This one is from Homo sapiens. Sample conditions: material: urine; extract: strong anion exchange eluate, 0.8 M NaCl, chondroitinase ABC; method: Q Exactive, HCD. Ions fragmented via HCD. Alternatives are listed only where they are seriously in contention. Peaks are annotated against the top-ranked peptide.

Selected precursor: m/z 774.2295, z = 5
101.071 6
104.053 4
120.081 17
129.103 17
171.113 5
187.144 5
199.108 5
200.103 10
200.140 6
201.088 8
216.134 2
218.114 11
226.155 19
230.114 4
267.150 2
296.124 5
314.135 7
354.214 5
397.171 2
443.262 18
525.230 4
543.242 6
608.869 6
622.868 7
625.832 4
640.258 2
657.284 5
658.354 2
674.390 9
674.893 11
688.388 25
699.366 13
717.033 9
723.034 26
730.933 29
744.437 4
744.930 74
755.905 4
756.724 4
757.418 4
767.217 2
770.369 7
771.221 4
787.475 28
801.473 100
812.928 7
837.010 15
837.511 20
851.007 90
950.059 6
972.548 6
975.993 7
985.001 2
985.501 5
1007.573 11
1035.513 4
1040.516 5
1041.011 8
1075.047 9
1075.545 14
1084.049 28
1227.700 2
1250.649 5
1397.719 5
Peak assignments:
b13(2+)	801.47
b14(2+)	851.01
b12(2+)	744.93
y19(2+)	1084.05
y19(3+)	723.03
b11(2+)	688.39
PK internal	226.16
y4	443.26
imm F	120.08
y19-NH3(2+)	1075.55
y12(2+)	699.37
b17(2+)	1007.57
y2	218.11
y2-H2O	200.10
y19-H2O(2+)	1075.05
y2-NH3	201.09
PTD internal	314.14
b10(2+)	622.87
y14(2+)	812.93
y17-H2O(2+)	975.99
imm Q	101.07
b16(2+)	950.06
y9	972.55
PTDTQ internal	543.24
PTDTQN internal	657.28
PT-CO internal	171.11
y12	1397.72
a2	187.14
PT internal	199.11
y17(2+) iso1	985.50
y11	1250.65
PKQ internal	354.21
PTD-H2O internal	296.12
y11(2+)	625.83
y7	757.42
y18(2+)	1035.51
y13(2+)	755.91
imm M	104.05
TQ internal	230.11
SK internal	216.13
y6	658.35
y17(2+)	985.00
b10-NH3	1227.70
Sequences that fit:
* TIVRFNRPFLMIIVPTDTQNIFFMSKVTNPKQA: 0.99
PTMs: none | Chemical formula: C178H284N46O46S2 | Precursor error: +9.6 ppm | Matched intensity: 76% | Cleavages seen: 17 of 32 | Taxon: Homo sapiens | Precursor neutral mass: 3866.111 Da